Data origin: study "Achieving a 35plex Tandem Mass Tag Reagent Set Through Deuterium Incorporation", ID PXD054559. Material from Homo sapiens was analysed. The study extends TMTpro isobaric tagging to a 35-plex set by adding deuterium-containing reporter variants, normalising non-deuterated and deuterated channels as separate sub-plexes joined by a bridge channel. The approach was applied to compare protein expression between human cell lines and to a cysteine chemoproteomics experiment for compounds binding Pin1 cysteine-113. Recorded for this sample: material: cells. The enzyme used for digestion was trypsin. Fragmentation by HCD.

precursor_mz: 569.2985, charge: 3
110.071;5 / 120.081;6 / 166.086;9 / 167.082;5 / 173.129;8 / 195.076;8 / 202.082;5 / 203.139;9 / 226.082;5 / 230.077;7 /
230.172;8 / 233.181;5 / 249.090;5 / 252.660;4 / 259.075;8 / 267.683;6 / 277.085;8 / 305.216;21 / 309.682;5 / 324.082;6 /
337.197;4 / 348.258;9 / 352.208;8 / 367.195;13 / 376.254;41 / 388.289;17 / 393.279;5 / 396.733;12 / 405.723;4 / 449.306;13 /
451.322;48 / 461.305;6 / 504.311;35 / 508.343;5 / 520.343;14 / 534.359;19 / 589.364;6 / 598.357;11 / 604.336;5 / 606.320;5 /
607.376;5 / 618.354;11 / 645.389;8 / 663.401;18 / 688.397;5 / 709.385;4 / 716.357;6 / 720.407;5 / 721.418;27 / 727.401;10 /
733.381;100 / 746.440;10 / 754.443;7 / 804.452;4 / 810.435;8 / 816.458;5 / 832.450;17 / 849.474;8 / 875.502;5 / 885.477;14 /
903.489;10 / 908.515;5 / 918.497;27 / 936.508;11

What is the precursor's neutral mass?
1704.874 Da, calculated as (m/z − 1.00728) × 3.

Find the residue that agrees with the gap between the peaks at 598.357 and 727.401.
Here the gap is 129.044, a match for glutamate (E) with its residue mass of 129.043.

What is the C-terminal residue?
Lysine, written K.

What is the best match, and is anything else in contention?
- [+304.2071]-AQNDVM[+15.9949]EM[+15.9949]K[+304.2071], secure, 99%

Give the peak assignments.
  451.322 y(1) +K[+304.2071]
  598.357 y(2) +M[+15.9949]
  727.401 y(3) +E
  376.254 b(1) +[+304.2071]-A
  504.311 b(2) +Q
  618.354 b(3) +N
  733.381 b(4) +D
  832.450 b(5) +V
  534.359 y(2)-CH4SO
  663.401 y(3)-CH4SO
  709.385 y(3)-H2O
  810.435 y(4)-CH4SO
  716.357 b(4)-NH3
  348.258 a(1)
  804.452 a(5)
  305.216 cleaved tag